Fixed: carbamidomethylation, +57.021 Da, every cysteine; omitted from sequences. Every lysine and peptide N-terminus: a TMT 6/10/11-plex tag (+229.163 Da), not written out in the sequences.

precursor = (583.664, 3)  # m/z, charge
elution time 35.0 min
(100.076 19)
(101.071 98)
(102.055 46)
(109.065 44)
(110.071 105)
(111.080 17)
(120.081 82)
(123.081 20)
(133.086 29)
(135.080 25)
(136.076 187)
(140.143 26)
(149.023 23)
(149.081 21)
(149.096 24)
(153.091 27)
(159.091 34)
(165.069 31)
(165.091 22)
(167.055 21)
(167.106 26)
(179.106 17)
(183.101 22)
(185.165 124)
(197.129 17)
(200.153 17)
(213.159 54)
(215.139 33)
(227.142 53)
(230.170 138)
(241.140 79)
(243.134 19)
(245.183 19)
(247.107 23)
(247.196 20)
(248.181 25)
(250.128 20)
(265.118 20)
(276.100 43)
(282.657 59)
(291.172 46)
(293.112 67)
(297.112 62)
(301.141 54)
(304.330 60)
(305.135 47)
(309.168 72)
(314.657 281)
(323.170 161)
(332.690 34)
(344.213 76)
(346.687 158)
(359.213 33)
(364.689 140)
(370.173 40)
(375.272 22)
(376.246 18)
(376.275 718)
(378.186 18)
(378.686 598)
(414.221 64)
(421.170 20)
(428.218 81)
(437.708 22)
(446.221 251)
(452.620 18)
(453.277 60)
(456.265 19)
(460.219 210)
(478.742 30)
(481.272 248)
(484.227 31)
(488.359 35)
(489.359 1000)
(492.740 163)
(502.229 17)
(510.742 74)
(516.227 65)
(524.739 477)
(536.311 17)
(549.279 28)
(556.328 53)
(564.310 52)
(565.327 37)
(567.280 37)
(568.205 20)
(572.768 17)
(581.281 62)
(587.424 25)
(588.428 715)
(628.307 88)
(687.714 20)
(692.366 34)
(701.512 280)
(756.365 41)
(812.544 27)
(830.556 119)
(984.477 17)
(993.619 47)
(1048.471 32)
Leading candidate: NHM(+15.99)QYEIVIK
Estimated probability: 0.99
Alternatives: none close
Formula: C73[13C]8H131N17[15N]2O21S; Monoisotopic mass: 1747.9697 Da; Bond coverage: 9 of 9; From protein: Inter-alpha-trypsin inhibitor heavy chain H1 (ITIH1, P19827); Stretches of unproven order: none
Peak assignments:
- 489.359: y2+
- 376.275: y1+
- 588.428: y3+
- 378.686: b4++
- 524.739: b6++
- 314.657: b3++
- 701.512: y4+
- 481.272: b2+
- 460.219: b5++
- 136.076: imm. Y
- 230.170: tag ion
- 185.165: internal IV-CO
- 830.556: y5+
- 110.071: imm. H
- 101.071: imm. Q
- 628.307: b3+
- 241.140: b2++
- 344.213: b1+
- 293.112: internal YE
- 516.227: b6-NH3++
- 581.281: b7++
- 453.277: a2+
- 213.159: internal IV
- 564.310: b3-CH4SO+
- 993.619: y6+
- 102.055: imm. E
- 276.100: internal M(+15.99)Q
- 756.365: b4+
- 370.173: b4-NH3++
- 692.366: b4-CH4SO+
- 215.139: internal EI-CO
- 1048.471: b6+
- 812.544: y5-H2O+
- 265.118: internal YE-CO
- 421.170: internal QYE
- 568.205: internal M(+15.99)QYE
- 245.183: y2++
- 243.134: internal EI
- 572.768: b7-NH3++
- 984.477: b6-CH4SO+

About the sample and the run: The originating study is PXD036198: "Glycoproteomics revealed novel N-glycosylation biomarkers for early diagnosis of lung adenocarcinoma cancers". The sample is from Homo sapiens. Sample details: material: blood plasma; extract: HILIC-enriched N-glycopeptides, deglycosylated with PNGase F; mixed groups: stage I lung adenocarcinoma and healthy controls. Digestion enzyme: trypsin. The peptide ions were fragmented by HCD; the mass spectrometer was Q Exactive HF.